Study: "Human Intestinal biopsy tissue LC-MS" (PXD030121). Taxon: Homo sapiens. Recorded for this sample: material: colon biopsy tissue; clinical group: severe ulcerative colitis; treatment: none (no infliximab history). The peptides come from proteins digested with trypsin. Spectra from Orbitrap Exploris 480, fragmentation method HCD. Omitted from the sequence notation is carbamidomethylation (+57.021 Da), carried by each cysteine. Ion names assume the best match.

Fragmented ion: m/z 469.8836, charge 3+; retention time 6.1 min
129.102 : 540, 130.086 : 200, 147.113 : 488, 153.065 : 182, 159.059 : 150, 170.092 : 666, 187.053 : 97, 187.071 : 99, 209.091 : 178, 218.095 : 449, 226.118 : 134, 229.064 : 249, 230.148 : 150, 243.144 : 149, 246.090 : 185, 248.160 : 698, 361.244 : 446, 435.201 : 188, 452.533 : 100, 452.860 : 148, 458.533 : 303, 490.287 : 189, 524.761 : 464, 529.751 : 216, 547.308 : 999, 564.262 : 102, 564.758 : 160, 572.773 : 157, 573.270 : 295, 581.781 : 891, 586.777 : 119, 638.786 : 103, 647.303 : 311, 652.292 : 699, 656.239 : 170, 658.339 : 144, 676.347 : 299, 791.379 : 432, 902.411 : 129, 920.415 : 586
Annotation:
* 147.11 = y1 +K
* 248.16 = y2 +T
* 361.24 = y3 +I
* 490.29 = y4 +E
* 547.31 = y5 +G
* 676.35 = y6 +E
* 791.38 = y7 +D
* 920.42 = y8 +E
* 524.76 = y9^2 +K
* 581.78 = y10^2 +N
* 647.30 = y11^2 +M
* 246.09 = b2 +NM
* 129.10 = y1-H2O
* 130.09 = y1-NH3
* 230.15 = y2-H2O
* 658.34 = y6-H2O
* 902.41 = y8-H2O
* 572.77 = y10-H2O^2
* 573.27 = y10-NH3^2
* 638.79 = y11-NH3^2
* 229.06 = b2-NH3
* 218.10 = a2
* 187.07 = int(EG)
* 243.14 = int(NK)
Ranking: {"NMNKEDEGEITK": "firm"}
Formula: C56H94N16O24S | Calculated monoisotopic mass: 1406.6348 Da | Error: -4.1 ppm | Intensity explained: 71% | Bond coverage: 11 of 11 | Protein: Tenascin (TNC, P24821) | Position in protein: 748-759 | Order taken from the database: none